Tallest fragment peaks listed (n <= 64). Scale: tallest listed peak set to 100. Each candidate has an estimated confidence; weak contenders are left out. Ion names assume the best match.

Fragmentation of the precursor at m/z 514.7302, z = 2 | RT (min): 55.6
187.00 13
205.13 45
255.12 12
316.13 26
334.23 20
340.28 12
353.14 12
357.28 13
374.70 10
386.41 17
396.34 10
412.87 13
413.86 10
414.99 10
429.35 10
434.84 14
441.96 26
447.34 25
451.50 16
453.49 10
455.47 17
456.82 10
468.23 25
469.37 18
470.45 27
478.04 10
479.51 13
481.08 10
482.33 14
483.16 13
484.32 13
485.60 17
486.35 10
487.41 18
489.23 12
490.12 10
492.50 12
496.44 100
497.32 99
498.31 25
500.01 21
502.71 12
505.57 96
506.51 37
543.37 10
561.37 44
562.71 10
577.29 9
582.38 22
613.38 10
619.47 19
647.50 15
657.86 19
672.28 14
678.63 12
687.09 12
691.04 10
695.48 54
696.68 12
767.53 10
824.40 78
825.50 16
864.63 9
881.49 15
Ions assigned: 205.13 (y2), 334.23 (y3), 340.28 (b3), 429.35 (y4-H2O), 447.34 (y4), 468.23 (b4), 505.57 (p-H2O^2), 543.37 (y5-H2O), 561.37 (y5), 582.38 (b5), 695.48 (b6), 824.40 (b7), 825.50 (b7 M+1), 881.49 (b8)
Best candidate: (pyro)-QDLQNLEGE
Probability: 99%
PTMs: cyclisation to pyroglutamate on the N-terminus; Bond coverage: 6 of 8; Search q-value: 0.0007

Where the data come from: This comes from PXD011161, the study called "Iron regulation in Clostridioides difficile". The origin of the sample is Clostridioides difficile 050-P50-2011. Sample details: material: cells (cytoplasmic proteome); genotype: wild type; treatment: high iron; dose: 15 µM iron; time: exponential growth phase; medium: Clostridium difficile minimal medium (CDMM). Digestion: trypsin. Fragment spectra were generated by CID and measured on LTQ Orbitrap Elite. Fragment masses are of low resolution, good to about 0.5 m/z.